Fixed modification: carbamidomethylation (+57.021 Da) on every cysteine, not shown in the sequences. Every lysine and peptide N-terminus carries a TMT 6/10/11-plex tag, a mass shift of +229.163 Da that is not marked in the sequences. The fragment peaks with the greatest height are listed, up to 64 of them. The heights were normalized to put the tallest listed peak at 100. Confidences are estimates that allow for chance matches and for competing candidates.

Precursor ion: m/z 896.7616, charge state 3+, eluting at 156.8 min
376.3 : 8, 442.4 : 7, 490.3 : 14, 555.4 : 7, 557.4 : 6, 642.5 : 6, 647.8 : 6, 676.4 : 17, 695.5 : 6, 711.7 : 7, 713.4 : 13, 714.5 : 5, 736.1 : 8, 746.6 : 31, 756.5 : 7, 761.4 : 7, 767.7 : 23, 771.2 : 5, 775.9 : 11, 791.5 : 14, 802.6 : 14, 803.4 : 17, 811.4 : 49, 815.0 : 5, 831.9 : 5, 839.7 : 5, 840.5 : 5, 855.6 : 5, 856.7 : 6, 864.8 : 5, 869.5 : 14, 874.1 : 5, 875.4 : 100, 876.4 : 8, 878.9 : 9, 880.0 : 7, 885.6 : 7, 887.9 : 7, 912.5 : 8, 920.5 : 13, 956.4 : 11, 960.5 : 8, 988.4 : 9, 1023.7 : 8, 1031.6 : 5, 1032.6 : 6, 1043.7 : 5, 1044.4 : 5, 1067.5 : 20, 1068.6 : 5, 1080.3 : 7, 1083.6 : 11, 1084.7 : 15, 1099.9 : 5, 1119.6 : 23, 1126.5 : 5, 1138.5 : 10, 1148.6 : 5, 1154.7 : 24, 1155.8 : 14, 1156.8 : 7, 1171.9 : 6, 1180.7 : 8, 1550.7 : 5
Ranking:
1. DVLGM(ox)AQDEM(ox)AQAFEDWNK (near certain)
Theoretical neutral mass: 2687.2613 Da
Matched intensity: 28%
Backbone bonds with an ion: 10 of 18
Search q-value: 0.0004
Protein: 6-phosphogluconate dehydrogenase, decarboxylating (PGD, P52209)
Interpreted peaks:
376.3 : 8 "y1", 442.4 : 7 "none", 490.3 : 14 "y2", 555.4 : 7 "none", 557.4 : 6 "b3", 642.5 : 6 "none", 647.8 : 6 "none", 676.4 : 17 "y3", 695.5 : 6 "none", 711.7 : 7 "none", 713.4 : 13 "none", 714.5 : 5 "none", 736.1 : 8 "none", 746.6 : 31 "none", 756.5 : 7 "none", 761.4 : 7 "b5", 767.7 : 23 "none", 771.2 : 5 "none", 775.9 : 11 "b12++", 791.5 : 14 "y4", 802.6 : 14 "b13-H2O++", 803.4 : 17 "none", 811.4 : 49 "b13++", 815.0 : 5 "none", 831.9 : 5 "none", 839.7 : 5 "none", 840.5 : 5 "none", 855.6 : 5 "none", 856.7 : 6 "none", 864.8 : 5 "none", 869.5 : 14 "none", 874.1 : 5 "none", 875.4 : 100 "none", 876.4 : 8 "none", 878.9 : 9 "none", 880.0 : 7 "none", 885.6 : 7 "none", 887.9 : 7 "none", 912.5 : 8 "none", 920.5 : 13 "y5", 956.4 : 11 "none", 960.5 : 8 "b7", 988.4 : 9 "none", 1023.7 : 8 "none", 1031.6 : 5 "none", 1032.6 : 6 "none", 1043.7 : 5 "none", 1044.4 : 5 "none", 1067.5 : 20 "y6", 1068.6 : 5 "y6 isotope", 1080.3 : 7 "none", 1083.6 : 11 "none", 1084.7 : 15 "none", 1099.9 : 5 "b17++", 1119.6 : 23 "none", 1126.5 : 5 "none", 1138.5 : 10 "y7", 1148.6 : 5 "none", 1154.7 : 24 "none", 1155.8 : 14 "none", 1156.8 : 7 "none", 1171.9 : 6 "none", 1180.7 : 8 "none", 1550.7 : 5 "b12"

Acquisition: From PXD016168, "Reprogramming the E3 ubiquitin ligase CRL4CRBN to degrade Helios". Sampled organism(s): Homo sapiens. Proteins were proteolysed with trypsin. Acquisition details: instrument Orbitrap Fusion Lumos, fragmentation CID. Expect fragment mass errors of up to 0.5 m/z.